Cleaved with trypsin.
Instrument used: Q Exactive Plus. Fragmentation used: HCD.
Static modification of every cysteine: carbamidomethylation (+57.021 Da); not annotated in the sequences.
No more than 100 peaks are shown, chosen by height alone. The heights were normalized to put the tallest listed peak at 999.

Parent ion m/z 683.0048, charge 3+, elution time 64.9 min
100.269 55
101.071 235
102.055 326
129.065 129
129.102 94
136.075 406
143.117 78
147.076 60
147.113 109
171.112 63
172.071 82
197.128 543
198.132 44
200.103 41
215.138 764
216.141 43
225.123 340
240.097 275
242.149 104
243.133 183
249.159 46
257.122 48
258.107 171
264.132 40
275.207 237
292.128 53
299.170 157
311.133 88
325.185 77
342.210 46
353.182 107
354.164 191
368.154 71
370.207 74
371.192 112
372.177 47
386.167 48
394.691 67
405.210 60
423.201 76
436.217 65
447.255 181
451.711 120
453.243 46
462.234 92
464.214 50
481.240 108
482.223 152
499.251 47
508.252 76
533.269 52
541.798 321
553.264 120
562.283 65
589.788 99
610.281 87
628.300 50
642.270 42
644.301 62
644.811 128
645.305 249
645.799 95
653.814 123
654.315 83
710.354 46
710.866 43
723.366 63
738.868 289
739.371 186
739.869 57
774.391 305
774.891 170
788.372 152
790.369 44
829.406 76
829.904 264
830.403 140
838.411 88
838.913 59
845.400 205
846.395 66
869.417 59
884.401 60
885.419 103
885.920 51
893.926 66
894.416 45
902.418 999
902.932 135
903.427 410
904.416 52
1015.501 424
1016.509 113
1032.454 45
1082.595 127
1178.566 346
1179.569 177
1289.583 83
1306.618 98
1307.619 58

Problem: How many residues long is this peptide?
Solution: Number of residues: 19.

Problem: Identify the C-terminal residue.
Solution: Lysine (K).

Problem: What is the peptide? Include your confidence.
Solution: ELEQAGIQYLGGPEDGDKK 0.99

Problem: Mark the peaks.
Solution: [(101.071, "Q immonium"), (102.055, "a1"), (129.065, "int(AG)"), (129.102, "y1-H2O"), (136.075, "Y immonium"), (143.117, "int(GI-CO)"), (147.113, "y1"), (171.112, "int(GI)"), (200.103, "int(QA)"), (215.138, "a2"), (216.141, "a2 iso1"), (225.123, "b2-H2O"), (240.097, "int(EQ-H2O)"), (242.149, "int(IQ)"), (243.133, "b2"), (257.122, "int(QAG)"), (258.107, "int(EQ)"), (264.132, "int(QY-CO)"), (275.207, "y2"), (292.128, "int(QY)"), (299.170, "int(GIQ)"), (325.185, "int(LGGP)"), (353.182, "int(LEQ-H2O)"), (354.164, "b3-H2O"), (370.207, "int(QAGI)"), (371.192, "int(LEQ)"), (372.177, "b3"), (386.167, "int(EQAG)"), (394.691, "y7++"), (405.210, "int(IQY)"), (423.201, "y8++"), (447.255, "y4"), (451.711, "y9++"), (462.234, "int(GIQY)"), (482.223, "b4-H2O"), (499.251, "y10-H2O++"), (508.252, "y10++"), (553.264, "b5-H2O"), (562.283, "y5"), (589.788, "y11++"), (610.281, "b6-H2O"), (628.300, "b6"), (642.270, "int(PEDGDK)"), (644.811, "y12-H2O++"), (645.305, "y12-NH3++"), (653.814, "y12++"), (654.315, "y12++ iso1"), (710.354, "y13++"), (723.366, "b7-H2O"), (738.868, "y14++"), (739.371, "y14++ iso1"), (739.869, "y14++ iso2"), (774.391, "y15++"), (774.891, "y15++ iso1"), (788.372, "y7"), (829.406, "y16-H2O++"), (829.904, "y16-NH3++"), (830.403, "y16-NH3++ iso1"), (838.411, "y16++"), (838.913, "y16++ iso1"), (845.400, "y8"), (869.417, "b8"), (884.401, "y9-H2O"), (893.926, "y17-H2O++"), (894.416, "y17-NH3++"), (902.418, "y9"), (902.932, "y17++"), (903.427, "y9 iso1"), (1015.501, "y10"), (1016.509, "y10 iso1"), (1178.566, "y11"), (1179.569, "y11 iso1"), (1289.583, "y12-NH3"), (1306.618, "y12"), (1307.619, "y12 iso1")]

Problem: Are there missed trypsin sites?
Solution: 1, C-terminal to K18.